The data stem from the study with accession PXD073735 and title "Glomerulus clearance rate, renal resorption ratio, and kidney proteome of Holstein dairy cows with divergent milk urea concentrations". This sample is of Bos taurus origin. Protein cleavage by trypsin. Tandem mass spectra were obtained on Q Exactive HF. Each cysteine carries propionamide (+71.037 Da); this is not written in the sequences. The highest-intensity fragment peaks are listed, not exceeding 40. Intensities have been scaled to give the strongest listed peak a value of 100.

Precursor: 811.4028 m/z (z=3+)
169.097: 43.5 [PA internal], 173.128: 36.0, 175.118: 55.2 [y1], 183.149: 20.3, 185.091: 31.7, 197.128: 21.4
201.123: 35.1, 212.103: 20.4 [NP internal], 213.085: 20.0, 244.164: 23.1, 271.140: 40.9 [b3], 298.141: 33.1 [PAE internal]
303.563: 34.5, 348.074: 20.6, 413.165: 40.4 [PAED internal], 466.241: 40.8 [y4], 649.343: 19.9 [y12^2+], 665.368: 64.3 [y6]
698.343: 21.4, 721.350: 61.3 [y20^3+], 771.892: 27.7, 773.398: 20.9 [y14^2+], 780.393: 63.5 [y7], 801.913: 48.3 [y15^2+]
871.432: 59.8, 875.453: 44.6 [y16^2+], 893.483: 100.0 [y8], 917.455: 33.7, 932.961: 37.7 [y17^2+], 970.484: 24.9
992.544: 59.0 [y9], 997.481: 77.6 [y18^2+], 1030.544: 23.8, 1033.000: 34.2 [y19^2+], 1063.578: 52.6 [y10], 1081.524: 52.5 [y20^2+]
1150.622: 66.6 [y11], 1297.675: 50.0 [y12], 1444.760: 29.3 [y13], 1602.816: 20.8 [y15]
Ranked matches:
* VGNPAEDFGTFFSAVIDAKSFGR (99%)
Modified residues: none | Chemical formula: C111H162N28O34 | Calculated monoisotopic mass: 2431.1808 Da | Intensity explained: 73% | Bonds covered: 17 of 22 | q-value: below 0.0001 | Measured neutral mass: 2431.187 Da | Order not shown by the fragments: V1-N3, A18-K19, S20-G22